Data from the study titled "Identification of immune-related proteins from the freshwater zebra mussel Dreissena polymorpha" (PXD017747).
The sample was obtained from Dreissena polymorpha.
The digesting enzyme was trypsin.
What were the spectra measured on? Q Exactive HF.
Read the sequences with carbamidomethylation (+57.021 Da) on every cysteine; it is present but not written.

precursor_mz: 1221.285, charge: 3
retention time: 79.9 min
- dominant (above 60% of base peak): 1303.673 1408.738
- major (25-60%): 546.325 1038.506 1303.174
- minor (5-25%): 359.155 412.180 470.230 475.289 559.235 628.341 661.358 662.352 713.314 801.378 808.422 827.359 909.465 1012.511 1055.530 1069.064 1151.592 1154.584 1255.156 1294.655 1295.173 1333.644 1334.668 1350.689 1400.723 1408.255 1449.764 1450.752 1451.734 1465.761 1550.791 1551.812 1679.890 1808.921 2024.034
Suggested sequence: DEAVFRRPTSLTQNIPKPIASGSNARTESAEYR
Confidence: 35%
Other contenders: other, 65%
Neutral mass: 3660.833 Da
Ion assignments: 1550.791 y28²⁺, 808.422 b14²⁺, 1055.530 b9-NH3, 1808.921 b16-NH3